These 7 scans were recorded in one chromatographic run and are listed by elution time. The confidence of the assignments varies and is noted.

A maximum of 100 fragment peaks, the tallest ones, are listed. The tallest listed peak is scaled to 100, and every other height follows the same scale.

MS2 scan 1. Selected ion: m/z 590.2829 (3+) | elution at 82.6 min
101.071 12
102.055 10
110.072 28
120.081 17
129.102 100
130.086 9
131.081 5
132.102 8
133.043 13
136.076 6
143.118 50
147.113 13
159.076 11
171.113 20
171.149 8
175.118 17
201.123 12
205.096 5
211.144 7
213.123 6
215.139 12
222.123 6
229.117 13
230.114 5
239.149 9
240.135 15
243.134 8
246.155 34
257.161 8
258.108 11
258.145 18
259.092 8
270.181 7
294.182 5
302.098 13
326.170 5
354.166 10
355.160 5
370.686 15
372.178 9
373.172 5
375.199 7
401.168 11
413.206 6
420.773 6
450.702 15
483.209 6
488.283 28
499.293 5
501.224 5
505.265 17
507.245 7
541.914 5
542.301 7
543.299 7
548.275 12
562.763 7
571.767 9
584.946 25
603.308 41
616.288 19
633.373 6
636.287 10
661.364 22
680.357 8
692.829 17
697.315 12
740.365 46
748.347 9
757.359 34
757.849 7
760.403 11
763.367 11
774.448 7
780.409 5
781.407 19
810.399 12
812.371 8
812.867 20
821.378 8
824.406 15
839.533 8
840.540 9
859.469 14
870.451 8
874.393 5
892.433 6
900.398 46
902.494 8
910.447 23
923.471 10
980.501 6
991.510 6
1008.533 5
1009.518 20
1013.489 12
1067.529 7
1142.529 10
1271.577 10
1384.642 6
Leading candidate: unidentified

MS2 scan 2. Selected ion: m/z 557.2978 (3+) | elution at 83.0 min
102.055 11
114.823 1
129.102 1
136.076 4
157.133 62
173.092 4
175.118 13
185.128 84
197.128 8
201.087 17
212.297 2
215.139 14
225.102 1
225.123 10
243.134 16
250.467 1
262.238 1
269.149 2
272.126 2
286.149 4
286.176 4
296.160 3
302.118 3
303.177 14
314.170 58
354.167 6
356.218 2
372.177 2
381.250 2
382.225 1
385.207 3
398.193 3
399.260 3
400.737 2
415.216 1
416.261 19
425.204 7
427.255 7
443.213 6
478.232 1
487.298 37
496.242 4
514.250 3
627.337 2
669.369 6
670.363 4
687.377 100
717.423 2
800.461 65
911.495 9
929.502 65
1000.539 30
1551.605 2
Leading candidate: none found
Some peaks fit a peptide that may have been co-isolated: LAELEAALQR, 2+, precursor 557.32. Ions: 175.118 y1; 185.128 b2; 303.177 y2; 314.170 b3; 416.261 y3; 427.255 b4; 487.298 y4; 627.337 b6; 687.377 y6; 800.461 y7; 929.502 y8; 1000.539 y9

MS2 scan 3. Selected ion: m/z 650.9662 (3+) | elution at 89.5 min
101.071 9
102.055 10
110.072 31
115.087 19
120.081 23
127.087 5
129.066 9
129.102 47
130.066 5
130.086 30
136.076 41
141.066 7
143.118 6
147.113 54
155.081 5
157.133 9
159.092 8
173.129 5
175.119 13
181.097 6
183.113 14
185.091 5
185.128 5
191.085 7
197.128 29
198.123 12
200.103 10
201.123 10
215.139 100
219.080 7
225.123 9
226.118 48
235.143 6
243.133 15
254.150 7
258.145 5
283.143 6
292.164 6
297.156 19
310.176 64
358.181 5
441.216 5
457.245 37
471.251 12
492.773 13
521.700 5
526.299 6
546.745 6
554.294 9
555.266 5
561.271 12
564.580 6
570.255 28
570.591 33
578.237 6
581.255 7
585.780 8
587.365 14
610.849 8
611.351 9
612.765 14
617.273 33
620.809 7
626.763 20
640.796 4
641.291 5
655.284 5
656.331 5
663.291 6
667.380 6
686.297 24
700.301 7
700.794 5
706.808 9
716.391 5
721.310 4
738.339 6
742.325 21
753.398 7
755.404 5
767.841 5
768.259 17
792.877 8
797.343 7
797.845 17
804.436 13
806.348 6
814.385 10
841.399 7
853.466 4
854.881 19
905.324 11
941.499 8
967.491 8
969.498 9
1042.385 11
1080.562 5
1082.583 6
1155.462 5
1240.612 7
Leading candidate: no peptide assigned

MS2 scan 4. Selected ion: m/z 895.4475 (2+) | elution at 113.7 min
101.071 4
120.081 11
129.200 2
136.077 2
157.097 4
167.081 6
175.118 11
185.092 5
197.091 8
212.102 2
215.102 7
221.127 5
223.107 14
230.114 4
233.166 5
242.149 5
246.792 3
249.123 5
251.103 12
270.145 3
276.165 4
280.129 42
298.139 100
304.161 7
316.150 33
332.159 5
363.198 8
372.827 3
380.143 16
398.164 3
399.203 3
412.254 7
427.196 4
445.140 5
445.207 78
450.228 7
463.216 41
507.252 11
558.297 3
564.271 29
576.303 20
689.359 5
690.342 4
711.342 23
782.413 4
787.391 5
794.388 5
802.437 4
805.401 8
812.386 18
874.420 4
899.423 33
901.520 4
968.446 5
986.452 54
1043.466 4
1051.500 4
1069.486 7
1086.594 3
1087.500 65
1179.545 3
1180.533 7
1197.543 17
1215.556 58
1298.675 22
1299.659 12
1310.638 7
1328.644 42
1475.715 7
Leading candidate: unknown

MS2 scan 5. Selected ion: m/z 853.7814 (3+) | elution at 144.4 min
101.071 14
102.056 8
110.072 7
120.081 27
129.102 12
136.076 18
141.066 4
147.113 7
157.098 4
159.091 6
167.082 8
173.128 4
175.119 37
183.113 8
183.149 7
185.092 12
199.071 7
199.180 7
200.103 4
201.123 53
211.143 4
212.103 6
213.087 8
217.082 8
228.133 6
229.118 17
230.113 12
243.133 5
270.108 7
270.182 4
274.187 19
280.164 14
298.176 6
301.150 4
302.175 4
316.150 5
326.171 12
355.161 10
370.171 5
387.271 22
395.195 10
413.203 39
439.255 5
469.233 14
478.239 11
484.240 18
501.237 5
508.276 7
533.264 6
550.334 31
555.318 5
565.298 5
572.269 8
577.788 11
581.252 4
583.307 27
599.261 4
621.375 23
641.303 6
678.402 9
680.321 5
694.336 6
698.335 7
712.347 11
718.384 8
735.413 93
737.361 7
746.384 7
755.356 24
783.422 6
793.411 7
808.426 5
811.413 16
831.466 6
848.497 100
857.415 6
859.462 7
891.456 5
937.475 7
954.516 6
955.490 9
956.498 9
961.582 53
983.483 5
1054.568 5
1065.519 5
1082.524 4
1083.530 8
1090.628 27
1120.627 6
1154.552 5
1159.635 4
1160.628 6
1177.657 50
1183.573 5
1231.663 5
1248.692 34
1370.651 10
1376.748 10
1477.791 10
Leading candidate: unidentified

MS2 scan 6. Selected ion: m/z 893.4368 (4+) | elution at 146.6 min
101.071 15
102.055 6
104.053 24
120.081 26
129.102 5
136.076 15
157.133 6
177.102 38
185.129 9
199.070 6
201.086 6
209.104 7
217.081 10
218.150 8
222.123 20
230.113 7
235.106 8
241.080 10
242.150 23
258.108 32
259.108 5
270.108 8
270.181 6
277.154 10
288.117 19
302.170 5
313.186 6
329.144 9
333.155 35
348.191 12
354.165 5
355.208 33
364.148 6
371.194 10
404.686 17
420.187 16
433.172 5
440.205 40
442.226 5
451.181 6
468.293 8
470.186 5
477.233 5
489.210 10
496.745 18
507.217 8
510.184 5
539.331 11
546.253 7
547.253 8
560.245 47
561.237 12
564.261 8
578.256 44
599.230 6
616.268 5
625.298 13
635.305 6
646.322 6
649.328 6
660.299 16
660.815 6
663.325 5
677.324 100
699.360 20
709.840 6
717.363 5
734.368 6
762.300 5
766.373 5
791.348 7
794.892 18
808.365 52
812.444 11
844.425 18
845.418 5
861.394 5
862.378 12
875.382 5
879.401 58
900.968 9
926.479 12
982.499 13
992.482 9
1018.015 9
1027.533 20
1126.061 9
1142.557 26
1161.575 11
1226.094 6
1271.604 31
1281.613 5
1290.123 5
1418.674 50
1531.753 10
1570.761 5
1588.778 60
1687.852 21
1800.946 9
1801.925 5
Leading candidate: no confident match

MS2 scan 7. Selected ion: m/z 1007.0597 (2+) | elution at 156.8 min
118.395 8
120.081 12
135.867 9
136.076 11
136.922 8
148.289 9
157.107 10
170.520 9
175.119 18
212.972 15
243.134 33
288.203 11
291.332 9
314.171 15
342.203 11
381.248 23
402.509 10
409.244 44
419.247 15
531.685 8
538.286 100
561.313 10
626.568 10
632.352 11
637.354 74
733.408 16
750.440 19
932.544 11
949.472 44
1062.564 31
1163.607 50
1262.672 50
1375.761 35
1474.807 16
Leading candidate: none found

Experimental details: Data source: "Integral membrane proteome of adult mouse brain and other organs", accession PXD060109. The sample is from Mus musculus. The sample: genotype: wild type; material: bladder; extract: integral membrane fraction (carbonate-extracted); time: adult. Digested with trypsin.